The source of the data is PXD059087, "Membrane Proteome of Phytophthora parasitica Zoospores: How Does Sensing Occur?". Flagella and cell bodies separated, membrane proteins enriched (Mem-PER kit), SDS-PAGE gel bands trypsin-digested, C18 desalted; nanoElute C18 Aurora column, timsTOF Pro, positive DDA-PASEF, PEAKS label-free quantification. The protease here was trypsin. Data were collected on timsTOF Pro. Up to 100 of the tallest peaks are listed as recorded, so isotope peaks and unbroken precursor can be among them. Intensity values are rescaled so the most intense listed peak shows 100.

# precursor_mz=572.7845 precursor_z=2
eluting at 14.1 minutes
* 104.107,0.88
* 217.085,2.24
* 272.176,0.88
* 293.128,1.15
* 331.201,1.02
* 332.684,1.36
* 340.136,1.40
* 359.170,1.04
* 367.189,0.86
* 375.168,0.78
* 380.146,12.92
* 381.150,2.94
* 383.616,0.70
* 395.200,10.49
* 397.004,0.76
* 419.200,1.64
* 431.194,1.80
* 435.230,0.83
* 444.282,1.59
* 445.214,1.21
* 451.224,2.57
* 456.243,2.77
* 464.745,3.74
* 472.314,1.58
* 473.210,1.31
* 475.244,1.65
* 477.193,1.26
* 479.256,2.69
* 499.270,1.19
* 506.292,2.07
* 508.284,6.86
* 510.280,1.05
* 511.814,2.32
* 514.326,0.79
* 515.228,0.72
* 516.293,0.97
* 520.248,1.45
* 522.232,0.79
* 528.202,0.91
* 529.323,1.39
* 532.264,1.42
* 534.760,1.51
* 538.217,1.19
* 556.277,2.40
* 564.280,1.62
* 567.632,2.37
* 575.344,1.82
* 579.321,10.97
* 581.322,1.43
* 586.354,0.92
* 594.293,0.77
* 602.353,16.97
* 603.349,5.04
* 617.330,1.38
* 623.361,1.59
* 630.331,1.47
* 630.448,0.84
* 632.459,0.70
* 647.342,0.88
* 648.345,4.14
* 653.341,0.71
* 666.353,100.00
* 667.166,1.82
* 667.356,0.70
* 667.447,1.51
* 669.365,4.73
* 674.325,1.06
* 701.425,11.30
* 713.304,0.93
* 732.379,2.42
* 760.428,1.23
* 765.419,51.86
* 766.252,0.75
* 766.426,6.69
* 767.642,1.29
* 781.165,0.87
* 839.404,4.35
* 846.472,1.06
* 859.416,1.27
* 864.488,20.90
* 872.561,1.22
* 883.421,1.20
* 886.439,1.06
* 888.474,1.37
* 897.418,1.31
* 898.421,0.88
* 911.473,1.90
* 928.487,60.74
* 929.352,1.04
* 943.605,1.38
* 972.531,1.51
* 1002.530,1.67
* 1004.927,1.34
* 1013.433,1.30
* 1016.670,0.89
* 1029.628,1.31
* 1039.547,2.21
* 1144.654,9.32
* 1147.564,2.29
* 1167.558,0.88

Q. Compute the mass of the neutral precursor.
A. With 1.00728 as the proton mass, (m/z − 1.00728) × 2 = 1143.554 Da.

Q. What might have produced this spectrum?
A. SEYVSAIM[Oxidation]TK, 99%

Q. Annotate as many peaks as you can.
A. 395.200 = y3 +M[Oxidation]TK, 508.284 = y4 +I, 579.321 = y5 +A, 666.353 = y6 +S, 765.419 = y7 +V, 928.487 = y8 +Y, 464.745 = y8^2+, 217.085 = b2 +SE, 380.146 = b3 +Y, 897.418 = b8, 331.201 = y3-64, 444.282 = y4-64, 602.353 = y6-64, 648.345 = y6-18, 701.425 = y7-64, 864.488 = y8-64, 911.473 = y8-17, 564.280 = p-17^2+, 419.200 = internal-SAIM[Oxidation], 381.150 = b3 isotope, 667.356 = y6 isotope, 766.426 = y7 isotope, 898.421 = b8 isotope

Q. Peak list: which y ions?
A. y3, y4, y5, y6, y7 and y8.

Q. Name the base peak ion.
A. m/z 666.353, ion y6, the last 6 residues (SAIMTK), charge 1+.

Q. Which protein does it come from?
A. ABC transporter B family member 11 (L916_11492, W2IT39), residues 143 to 152 (shared; other genes: 1).

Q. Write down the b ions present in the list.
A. b2, b3 and b8.